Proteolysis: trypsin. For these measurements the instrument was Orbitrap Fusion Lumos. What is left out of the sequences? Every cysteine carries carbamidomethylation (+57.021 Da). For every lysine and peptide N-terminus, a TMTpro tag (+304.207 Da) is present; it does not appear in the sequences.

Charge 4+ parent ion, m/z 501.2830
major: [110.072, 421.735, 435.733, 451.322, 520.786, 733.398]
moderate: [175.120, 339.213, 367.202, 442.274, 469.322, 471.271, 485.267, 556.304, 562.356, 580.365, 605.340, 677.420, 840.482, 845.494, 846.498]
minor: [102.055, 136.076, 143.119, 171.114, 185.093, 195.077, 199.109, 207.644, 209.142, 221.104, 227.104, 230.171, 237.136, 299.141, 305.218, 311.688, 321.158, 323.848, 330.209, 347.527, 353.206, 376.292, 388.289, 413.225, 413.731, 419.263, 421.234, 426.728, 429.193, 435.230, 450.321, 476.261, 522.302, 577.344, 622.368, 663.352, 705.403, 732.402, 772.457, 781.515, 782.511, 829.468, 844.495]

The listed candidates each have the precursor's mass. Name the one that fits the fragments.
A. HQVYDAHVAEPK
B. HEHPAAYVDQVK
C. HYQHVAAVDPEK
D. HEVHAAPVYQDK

HYQHVAAVDPEK, labeled C.

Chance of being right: 99%
Ion assignments:
435.73: b4++
110.07: immonium H
451.32: y1
733.40: b3
520.79: b6++
580.37: y2
485.27: b5++
556.30: b7++
605.34: b2
339.21: y3++
367.20: b3++
562.36: y2-H2O
442.27: b1
677.42: y3
305.22: cleaved tag
136.08: immonium Y
199.11: int PE-CO
663.35: b9++
330.21: y3-H2O++
227.10: int PE
347.53: b6+++
705.40: a3
102.06: immonium E
143.12: int VA-CO
323.85: b5+++
237.14: int HV
209.14: int HV-CO
429.19: int YQH
577.34: a2
426.73: b4-H2O++
171.11: int VA
476.26: b5-H2O++